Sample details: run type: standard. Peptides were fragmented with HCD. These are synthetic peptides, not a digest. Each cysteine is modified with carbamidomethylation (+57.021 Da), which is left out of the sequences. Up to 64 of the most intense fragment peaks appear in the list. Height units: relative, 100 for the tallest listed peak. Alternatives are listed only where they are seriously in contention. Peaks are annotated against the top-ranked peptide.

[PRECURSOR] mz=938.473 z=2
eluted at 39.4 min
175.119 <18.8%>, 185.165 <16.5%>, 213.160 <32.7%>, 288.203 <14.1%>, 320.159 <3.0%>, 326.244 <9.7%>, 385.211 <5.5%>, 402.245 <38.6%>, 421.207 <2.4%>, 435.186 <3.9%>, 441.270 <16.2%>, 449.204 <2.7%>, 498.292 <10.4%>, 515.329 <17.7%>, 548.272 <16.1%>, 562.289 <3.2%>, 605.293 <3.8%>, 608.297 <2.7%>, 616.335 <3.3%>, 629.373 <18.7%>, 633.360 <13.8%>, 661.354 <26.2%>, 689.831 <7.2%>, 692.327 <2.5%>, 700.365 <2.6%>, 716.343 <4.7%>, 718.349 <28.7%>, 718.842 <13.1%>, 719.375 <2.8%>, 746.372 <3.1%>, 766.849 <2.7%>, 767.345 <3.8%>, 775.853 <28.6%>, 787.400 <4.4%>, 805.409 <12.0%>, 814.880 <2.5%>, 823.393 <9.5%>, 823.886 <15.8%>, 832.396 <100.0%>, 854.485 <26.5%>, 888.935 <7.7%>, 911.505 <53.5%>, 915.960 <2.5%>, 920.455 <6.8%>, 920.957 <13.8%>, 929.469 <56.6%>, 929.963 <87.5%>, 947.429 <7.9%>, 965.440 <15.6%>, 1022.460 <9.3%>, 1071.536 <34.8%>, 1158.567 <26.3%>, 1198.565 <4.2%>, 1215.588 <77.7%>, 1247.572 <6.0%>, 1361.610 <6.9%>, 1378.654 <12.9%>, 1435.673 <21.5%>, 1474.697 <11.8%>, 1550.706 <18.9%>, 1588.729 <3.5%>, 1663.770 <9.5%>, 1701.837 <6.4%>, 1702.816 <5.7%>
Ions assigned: 175.119 [y1], 288.203 [y2], 402.245 [y3], 515.329 [y4], 629.373 [y5], 854.485 [y7], 911.505 [y8], 1071.536 [y9], 1158.567 [y10], 1215.588 [y11], 608.297 [y11^2], 1378.654 [y12], 689.831 [y12^2], 1435.673 [y13], 1550.706 [y14], 775.853 [y14^2], 1663.770 [y15], 832.396 [y15^2], 888.935 [y16^2], 213.160 [b2], 326.244 [b3], 441.270 [b4], 498.292 [b5], 661.354 [b6], 805.409 [b8], 965.440 [b9], 1022.460 [b10], 1247.572 [b12], 1361.610 [b13], 1474.697 [b14], 1588.729 [b15], 1701.837 [b16], 1198.565 [y11-NH3], 766.849 [y14-H2O^2], 767.345 [y14-NH3^2], 823.393 [y15-H2O^2], 823.886 [y15-NH3^2], 700.365 [b7-H2O], 787.400 [b8-H2O], 947.429 [b9-H2O], 185.165 [a2], 633.360 [a6], 929.469 [p-H2O^2], 929.963 [p-NH3^2], 449.204 [LDGY internal]
Best candidate: VILDGYGSCGPQNLNLR
Match probability: 0.99
Chemical formula: C80H130N24O26S
Intensity explained: 88%
Bond coverage: 15 of 16
Order taken from the database: P11-Q12